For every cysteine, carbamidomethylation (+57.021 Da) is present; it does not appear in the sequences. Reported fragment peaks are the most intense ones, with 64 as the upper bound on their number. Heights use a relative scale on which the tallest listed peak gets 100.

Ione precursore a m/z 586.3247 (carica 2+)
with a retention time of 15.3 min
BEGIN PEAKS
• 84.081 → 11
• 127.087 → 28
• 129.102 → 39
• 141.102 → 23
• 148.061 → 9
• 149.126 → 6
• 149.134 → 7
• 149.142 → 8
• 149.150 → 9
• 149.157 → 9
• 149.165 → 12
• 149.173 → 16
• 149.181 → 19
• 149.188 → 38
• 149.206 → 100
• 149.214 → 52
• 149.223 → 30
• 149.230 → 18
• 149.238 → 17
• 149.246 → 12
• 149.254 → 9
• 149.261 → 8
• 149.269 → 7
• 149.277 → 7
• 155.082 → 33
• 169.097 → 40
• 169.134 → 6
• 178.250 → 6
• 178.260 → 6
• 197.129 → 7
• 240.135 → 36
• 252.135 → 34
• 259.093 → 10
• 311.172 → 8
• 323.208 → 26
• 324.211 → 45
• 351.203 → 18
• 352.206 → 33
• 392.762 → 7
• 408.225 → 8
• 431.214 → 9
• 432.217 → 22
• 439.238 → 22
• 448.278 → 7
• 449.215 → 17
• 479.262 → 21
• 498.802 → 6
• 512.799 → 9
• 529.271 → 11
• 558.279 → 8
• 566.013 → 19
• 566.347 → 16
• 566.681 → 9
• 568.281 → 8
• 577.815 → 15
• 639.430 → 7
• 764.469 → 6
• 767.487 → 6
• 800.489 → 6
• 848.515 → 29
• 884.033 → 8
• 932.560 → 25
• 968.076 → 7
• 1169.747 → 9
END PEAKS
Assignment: KLRLQQQEE
Estimated confidence: fairly high, 90%
Modifications: none
Elemental formula: C49H86N16O17
Theoretical neutral mass: 1170.6357 Da
Protein: A-kinase anchor protein 17A (AKAP17A, Q02040)
Taxon: Homo sapiens
Residues whose order the peaks leave open: K1-Q5
Explained peaks: 84.081 -> immonium K-17; 148.061 -> y1; 259.093 -> y2-18; 448.278 -> b7^2; 512.799 -> b8^2; 577.815 -> precursor-17^2; 639.430 -> b5; 767.487 -> b6

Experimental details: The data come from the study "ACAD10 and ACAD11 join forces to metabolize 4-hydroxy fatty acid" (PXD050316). The sample derives from Homo sapiens. Conditions of this sample: material: cell lysate affinity pull-down; extract: anti-HA pull-down. Enzyme used for proteolysis: Glu-C. Instrument: Orbitrap Fusion Lumos; fragmentation: HCD.